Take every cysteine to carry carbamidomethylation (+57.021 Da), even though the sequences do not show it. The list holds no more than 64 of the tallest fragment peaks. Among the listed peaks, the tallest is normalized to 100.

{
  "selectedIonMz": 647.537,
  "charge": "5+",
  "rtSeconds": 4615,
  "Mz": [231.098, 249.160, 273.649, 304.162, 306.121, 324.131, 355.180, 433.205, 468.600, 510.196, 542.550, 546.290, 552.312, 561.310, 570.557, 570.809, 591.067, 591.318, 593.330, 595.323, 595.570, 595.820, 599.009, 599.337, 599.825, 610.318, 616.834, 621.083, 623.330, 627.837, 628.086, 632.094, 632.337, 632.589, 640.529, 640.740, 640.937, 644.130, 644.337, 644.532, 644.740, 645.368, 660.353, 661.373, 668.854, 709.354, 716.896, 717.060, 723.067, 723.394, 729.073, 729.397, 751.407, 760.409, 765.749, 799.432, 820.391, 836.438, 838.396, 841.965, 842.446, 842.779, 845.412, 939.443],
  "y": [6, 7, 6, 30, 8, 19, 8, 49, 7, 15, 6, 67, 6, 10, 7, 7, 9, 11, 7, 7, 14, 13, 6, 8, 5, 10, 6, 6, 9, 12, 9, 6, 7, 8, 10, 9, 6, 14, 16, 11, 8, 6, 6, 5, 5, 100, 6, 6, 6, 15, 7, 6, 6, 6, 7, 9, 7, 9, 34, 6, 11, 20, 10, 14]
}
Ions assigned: y2+ = 304.162 | y3+ = 433.205 | y4+ = 546.290 | y4++ = 273.649 | y5+ = 709.354 | y5++ = 355.180 | y6+ = 838.396 | y7+ = 939.443 | y13++ = 845.412 | b3+ = 324.131 | b5+ = 510.196 | b12++ = 610.318 | b16+++ = 561.310 | b17+++ = 599.009 | b20+++ = 723.067 | b21+++ = 765.749 | b22+++ = 799.432 | b23+++ = 842.446 | y6-H2O+ = 820.391 | b3-H2O+ = 306.121 | precursor-NH3^5 = 644.130 | int TE = 231.098 | b23+++ isotope = 842.779
First choice: ADHGEPIGRGTKVILHLKEDQTEYLEER (very likely, 90%)
Chemical formula: C140H225N41O47 | Matched intensity: 59% | Backbone bonds with an ion: 13 of 27 | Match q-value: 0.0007 | Precursor neutral mass: 3232.649 Da

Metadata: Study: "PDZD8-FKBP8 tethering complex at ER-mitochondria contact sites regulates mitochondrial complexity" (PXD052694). Organism(s): Mus musculus. Sample conditions: strain: Neuro2a; material: cells; genotype: Pdzd8-V5-TurboID knock-in; treatment: biotin; dose: 50 µM; time: 30 min; medium: DMEM complete; extract: streptavidin-enriched biotinylated peptides. Enzymatic digestion was performed using trypsin. The instrument used was Q Exactive.